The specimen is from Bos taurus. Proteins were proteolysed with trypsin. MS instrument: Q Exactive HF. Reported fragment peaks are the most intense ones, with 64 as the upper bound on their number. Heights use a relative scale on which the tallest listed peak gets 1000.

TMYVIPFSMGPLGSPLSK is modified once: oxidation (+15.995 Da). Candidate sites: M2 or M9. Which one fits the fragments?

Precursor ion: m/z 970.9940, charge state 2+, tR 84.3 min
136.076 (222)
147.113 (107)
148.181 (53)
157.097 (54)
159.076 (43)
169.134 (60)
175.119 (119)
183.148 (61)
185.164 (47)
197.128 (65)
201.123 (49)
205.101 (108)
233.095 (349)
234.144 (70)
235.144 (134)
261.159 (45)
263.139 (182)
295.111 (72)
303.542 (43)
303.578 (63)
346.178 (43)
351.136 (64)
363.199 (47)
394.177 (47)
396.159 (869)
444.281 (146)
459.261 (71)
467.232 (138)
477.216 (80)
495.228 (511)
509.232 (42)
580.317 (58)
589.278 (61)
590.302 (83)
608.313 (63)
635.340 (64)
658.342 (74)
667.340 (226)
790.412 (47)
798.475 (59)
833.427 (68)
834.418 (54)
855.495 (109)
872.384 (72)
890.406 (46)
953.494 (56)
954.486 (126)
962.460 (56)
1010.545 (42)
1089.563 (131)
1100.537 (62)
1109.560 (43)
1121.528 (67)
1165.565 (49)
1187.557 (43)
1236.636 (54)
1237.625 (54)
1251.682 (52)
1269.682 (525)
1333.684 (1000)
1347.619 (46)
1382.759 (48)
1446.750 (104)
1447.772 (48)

It is on M9, making the peptide TMYVIPFSM(+15.99)GPLGSPLSK. Placement on M9 fits b(3) at 396.159, b(4) at 495.228 and y(13) at 1333.684; placement on M2 does not.

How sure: 0.99
Ion assignments: 1333.684 (y(13)), 396.159 (b(3)), 1269.682 (y(13)-CH4SO), 495.228 (b(4)), 233.095 (b(2)), 667.340 (y(13) 2+), 136.076 (Y immonium), 263.139 (int YV), 444.281 (y(4)), 467.232 (a(4)), 235.144 (int YV-CO), 1089.563 (y(11)), 855.495 (y(9)), 205.101 (a(2)), 147.113 (y(1)), 590.302 (b(5)-H2O), 477.216 (b(4)-H2O), 658.342 (y(13)-H2O 2+), 295.111 (int MY), 234.144 (y(2)), 608.313 (b(5)), 798.475 (y(8)), 580.317 (a(5)), 1236.636 (y(12)), 834.418 (b(7)-H2O), 201.123 (int LS), 394.177 (int MYV)